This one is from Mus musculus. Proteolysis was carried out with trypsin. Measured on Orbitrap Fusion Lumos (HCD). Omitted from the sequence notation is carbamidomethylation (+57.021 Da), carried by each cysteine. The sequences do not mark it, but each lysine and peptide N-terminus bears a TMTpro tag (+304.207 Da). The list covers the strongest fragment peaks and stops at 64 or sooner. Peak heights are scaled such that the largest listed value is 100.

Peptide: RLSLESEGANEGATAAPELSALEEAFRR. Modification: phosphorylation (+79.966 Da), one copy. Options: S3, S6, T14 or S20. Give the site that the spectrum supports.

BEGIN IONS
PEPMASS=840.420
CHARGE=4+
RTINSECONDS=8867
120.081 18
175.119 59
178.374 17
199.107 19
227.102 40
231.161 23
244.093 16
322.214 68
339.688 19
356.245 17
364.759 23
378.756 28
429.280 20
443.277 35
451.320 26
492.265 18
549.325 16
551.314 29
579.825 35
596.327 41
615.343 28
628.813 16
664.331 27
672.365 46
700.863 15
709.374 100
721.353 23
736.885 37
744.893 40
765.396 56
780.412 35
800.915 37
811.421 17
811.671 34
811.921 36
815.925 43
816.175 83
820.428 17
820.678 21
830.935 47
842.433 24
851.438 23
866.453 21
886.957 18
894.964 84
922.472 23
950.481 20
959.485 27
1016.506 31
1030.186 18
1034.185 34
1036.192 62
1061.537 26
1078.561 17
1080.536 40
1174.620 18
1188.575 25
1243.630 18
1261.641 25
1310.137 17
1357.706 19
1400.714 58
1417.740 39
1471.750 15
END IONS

Evidence: b5^2+ at 492.265 and y23^2+ at 1188.575. Fits S3. Does not fit S6. The ions y15^2+ at 830.935, y17^2+ at 894.964 and y21^2+ at 1080.536 fit S3 and not T14. Fits S3, not S20: y12^2+ at 709.374, y15^2+ at 830.935 and y17^2+ at 894.964. Assigned site S3: RLS[Phospho]LESEGANEGATAAPELSALEEAFRR.

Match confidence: very high, 99%
Peak labels: y12^2+ at 709.374, y17^2+ at 894.964, parent-H3PO4^4+ isotope at 816.175, b3-H3PO4^2+ at 322.214, y1 at 175.119, y12-NH3 at 1400.714, b12-H3PO4^2+ at 765.396, y15^2+ at 830.935, b10-H3PO4^2+ at 672.365, parent-H3PO4^4+ at 815.925, y10^2+ at 596.327, PE internal at 227.102, y13^2+ at 744.893, y21^2+ at 1080.536, y12 at 1417.740, b11-H3PO4^2+ at 736.885, b13-H3PO4^2+ at 800.915, y14^2+ at 780.412, b8-H3PO4^2+ at 579.825, b5-H3PO4^2+ at 443.277, y19^2+ at 1016.506, b7-H3PO4^2+ at 551.314, b4-H3PO4^2+ at 378.756, b9-H3PO4^2+ at 615.343, y18^2+ at 959.485, b9^2+ at 664.331, y9-NH3 at 1061.537, y23^2+ at 1188.575, b14-H3PO4^2+ at 851.438, b10^2+ at 721.353, b16-H3PO4^2+ at 922.472, b1^2+ at 231.161, y16^2+ at 866.453, y18-H2O^2+ at 950.481, y5^2+ at 339.688, PE-CO internal at 199.107, b15-H3PO4^2+ at 886.957, y10-NH3 at 1174.620, imm. F at 120.081, b5^2+ at 492.265, y9 at 1078.561, NE internal at 244.093, b8^2+ at 628.813, y4 at 549.325, y12-NH3^2+ at 700.863, y13-NH3 at 1471.750